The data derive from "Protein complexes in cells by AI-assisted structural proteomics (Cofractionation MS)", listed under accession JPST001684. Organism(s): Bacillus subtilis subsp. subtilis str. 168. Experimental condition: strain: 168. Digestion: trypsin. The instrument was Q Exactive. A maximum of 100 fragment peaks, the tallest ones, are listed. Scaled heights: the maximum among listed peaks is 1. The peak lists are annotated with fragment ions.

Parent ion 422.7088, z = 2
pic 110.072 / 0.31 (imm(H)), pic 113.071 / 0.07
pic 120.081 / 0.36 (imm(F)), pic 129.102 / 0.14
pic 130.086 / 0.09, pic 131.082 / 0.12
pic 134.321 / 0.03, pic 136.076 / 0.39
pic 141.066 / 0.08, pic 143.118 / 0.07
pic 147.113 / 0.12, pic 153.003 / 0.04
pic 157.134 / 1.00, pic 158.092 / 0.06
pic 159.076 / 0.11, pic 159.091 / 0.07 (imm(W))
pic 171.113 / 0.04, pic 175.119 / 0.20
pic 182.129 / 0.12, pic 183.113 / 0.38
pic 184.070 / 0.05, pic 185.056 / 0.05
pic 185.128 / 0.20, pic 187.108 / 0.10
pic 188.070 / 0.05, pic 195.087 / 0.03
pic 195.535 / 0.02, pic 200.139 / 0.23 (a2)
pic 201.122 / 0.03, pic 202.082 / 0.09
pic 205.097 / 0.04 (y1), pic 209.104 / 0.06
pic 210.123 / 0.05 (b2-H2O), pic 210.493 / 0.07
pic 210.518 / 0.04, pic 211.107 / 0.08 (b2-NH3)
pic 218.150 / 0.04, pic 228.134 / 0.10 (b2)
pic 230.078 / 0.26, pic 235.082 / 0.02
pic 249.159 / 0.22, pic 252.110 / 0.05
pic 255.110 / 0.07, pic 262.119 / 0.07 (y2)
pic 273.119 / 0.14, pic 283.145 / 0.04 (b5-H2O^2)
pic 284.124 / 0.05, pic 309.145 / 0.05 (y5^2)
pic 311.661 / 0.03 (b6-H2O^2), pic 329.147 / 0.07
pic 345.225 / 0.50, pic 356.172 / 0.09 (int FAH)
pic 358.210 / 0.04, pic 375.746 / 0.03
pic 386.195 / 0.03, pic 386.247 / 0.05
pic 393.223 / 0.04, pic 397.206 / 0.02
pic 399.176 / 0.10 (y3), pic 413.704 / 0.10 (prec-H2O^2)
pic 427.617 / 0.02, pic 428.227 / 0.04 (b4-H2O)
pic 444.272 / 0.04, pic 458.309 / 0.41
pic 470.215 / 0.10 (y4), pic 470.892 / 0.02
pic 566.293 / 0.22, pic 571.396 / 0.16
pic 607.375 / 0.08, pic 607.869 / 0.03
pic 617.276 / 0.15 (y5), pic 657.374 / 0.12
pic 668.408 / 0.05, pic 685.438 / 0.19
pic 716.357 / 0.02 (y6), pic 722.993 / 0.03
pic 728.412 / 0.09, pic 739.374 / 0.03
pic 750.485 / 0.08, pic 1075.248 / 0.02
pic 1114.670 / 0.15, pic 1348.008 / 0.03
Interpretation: QVFAHGW (prob. 90%)
Chemical formula: C41H53N11O9
Bonds covered: 6 of 6
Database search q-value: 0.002
Source protein: Methionine--tRNA ligase (metG, P37465)
Position in protein: 298-304
Neutral mass: 843.403 Da
Residues the ladder does not order: none